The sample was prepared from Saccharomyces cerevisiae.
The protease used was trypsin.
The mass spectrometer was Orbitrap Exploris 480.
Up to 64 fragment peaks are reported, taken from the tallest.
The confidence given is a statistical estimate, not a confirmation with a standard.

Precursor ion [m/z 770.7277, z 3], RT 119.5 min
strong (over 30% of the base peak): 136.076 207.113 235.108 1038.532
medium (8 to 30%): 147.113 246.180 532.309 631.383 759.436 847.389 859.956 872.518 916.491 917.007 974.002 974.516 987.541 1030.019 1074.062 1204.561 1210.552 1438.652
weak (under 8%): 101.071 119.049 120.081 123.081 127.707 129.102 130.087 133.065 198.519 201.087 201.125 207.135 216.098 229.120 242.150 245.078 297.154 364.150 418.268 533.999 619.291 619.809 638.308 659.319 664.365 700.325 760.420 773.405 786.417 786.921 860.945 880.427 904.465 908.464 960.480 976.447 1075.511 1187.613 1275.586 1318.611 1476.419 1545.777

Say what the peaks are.
y1 +K: 147.113
y2 +V: 246.180
y4 +TA: 418.268
y5 +N: 532.309
y6 +V: 631.383
y7 +Q: 759.436
y8 +L: 872.518
y9 +D: 987.541
y14++: 786.417
y15++ +F: 859.956
y16++ +L: 916.491
y17++ +D: 974.002
y18++ +E: 1038.532
y19++ +A: 1074.062
b2 +YA: 235.108
b3 +E: 364.150
b10: 1210.552
b12 +ID: 1438.652
y1-H2O: 129.102
y1-NH3: 130.087
y4-NH3++: 201.125
y18-NH3++: 1030.019
a2: 207.113
AE internal: 201.087
NT internal: 216.098
DL internal: 229.120
LQ internal: 242.150
ED internal: 245.078
immonium Q: 101.071
immonium F: 120.081
immonium Y: 136.076
y14++ isotope: 786.921

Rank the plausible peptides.
YAEDLFARDEIDLQVNTAVK
How sure: 99%

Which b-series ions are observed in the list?
b2, b3, b10 and b12.

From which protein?
External NADH-ubiquinone oxidoreductase 2, mitochondrial (NDE2, Q07500), residues 319 to 338.